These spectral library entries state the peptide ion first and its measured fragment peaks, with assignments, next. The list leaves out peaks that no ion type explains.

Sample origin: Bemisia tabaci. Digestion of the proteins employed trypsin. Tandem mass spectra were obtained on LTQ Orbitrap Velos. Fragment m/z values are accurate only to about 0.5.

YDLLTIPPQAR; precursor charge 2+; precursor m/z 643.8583
477.33|32 = a4
505.28|68 = b4
568.30|999 = y5
569.36|35 = y5 isotope
588.27|131 = b5-H2O
606.25|83 = b5
634.75|165 = prec-H2O++
681.38|175 = y6
691.37|38 = a6
701.36|374 = b6-H2O
702.36|18 = b6-H2O isotope
719.37|392 = b6
720.41|24 = b6 isotope
782.39|233 = y7
783.59|15 = y7 isotope
Certainty: confident

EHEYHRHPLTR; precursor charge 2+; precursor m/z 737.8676
486.33|62 = y4
487.39|14 = y4 isotope
540.46|172 = y8++
605.02|43 = y9++
623.33|105 = y5
624.31|26 = y5 isotope
673.51|537 = y10++
729.02|999 = prec-H2O++
852.27|42 = b6
853.29|13 = b6 isotope
899.42|21 = y7-NH3
989.28|31 = b7
990.26|15 = b7 isotope
1282.48|34 = b10-H2O
Certainty: confident

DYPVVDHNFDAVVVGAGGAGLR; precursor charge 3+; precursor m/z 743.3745
473.37|260 = y5
474.41|60 = y5 isotope
530.26|607 = y6
531.24|116 = y6 isotope
601.28|223 = y7
602.29|95 = y7 isotope
637.51|150 = b11++
658.33|752 = y8
659.34|221 = y8 isotope
677.95|59 = b12-H2O++
686.91|693 = b12++
727.57|230 = b13-H2O++
757.38|362 = y9
758.48|102 = y9 isotope
786.06|859 = b14++
805.43|81 = b15-H2O++
814.51|465 = b15++
850.05|999 = b16++
856.55|113 = y10
857.43|69 = y10 isotope
869.60|85 = b17-H2O++
878.58|700 = b17++
907.42|161 = b18++
942.54|651 = b19++
966.56|67 = y20-H2O++
971.06|307 = b20++
1027.69|241 = b21++
Certainty: confident

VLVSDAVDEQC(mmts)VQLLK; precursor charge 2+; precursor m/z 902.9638
501.42|219 = y4
514.31|70 = b5
567.28|111 = b6-H2O
585.34|200 = b6
600.45|88 = y5
666.39|62 = b7-H2O
684.38|226 = b7
685.38|72 = b7 isotope
747.51|89 = y13++
749.44|274 = y6
750.56|71 = y6 isotope
797.05|254 = y14++
799.47|102 = b8
800.46|56 = b8 isotope
860.36|77 = y7-NH3
877.47|237 = y7
878.54|85 = y7 isotope
893.68|116 = prec-H2O++
928.37|77 = b9
1006.40|257 = y8
1007.37|93 = y8 isotope
1056.32|159 = b10
1057.46|56 = b10 isotope
1103.50|62 = y9-H2O
1121.41|999 = y9
1122.42|490 = y9 isotope
1188.51|56 = b11-NH3
1205.47|84 = b11
1220.46|425 = y10
1221.48|207 = y10 isotope
1291.47|208 = y11
1292.49|121 = y11 isotope
1304.37|204 = b12
1305.44|113 = b12 isotope
1406.51|92 = y12
1407.65|95 = y12 isotope
1432.41|175 = b13
1433.56|112 = b13 isotope
1493.57|215 = y13
1494.60|146 = y13 isotope
1545.57|135 = b14
1546.50|66 = b14 isotope
1658.61|245 = b15
1659.63|189 = b15 isotope
Certainty: confident

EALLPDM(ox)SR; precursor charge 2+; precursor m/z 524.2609
296.33|43 = b3-H2O
314.39|87 = b3
409.39|197 = y3
424.43|27 = y7++
427.46|107 = b4
621.21|999 = y5
622.23|19 = y5 isotope
Certainty: fairly confident

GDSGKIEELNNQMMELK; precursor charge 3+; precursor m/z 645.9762
260.26|252 = y2
465.33|191 = b9++
504.36|646 = y8++
520.26|524 = y4
522.24|216 = b10++
558.31|195 = b6
560.98|264 = y9++
579.43|288 = b11++
625.53|347 = y10++
651.34|497 = y5
687.33|241 = b7
708.78|261 = b13++
774.53|466 = b14++
779.36|447 = y6
798.38|296 = b8-H2O
816.36|413 = b8
838.88|999 = y14++ or b15++
882.53|728 = y15++
893.37|666 = y7
894.30|280 = y7 isotope
895.53|729 = b16++
Certainty: confident